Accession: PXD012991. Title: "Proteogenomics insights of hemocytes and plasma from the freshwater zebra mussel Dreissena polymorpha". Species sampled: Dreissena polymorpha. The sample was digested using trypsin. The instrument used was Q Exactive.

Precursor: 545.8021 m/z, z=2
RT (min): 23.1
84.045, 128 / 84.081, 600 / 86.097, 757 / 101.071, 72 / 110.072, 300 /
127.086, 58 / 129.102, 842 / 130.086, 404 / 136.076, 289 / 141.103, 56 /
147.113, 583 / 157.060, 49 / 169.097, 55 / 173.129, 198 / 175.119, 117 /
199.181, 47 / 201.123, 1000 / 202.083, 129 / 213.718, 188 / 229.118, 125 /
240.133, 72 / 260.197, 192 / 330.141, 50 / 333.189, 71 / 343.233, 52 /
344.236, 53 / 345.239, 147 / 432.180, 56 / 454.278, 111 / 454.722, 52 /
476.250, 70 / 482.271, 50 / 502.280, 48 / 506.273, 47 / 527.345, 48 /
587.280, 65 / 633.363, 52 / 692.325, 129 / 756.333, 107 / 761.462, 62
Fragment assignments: y1-H2O (129.10), immonium L/I (86.10), immonium K-NH3 (84.08), y1 (147.11), y1-NH3 (130.09), y2 (260.20), b2 (202.08), immonium E-H2O (84.05), immonium Q (101.07), b5 (587.28), y6 (761.46), y5 (633.36), b3 (330.14), y8²⁺ (502.28)
Sequences that fit:
1. SNQKEMLLK: very strong, 99%
Mods: none; Chemical formula: C46H83N13O15S; Monoisotopic mass: 1089.5852 Da; Cleavages seen: 7 of 8; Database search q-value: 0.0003; Protein match: Uncharacterized protein (DPMN_116263, A0A9D4QTE2); Species: Dreissena polymorpha; Measured neutral mass: 1089.590 Da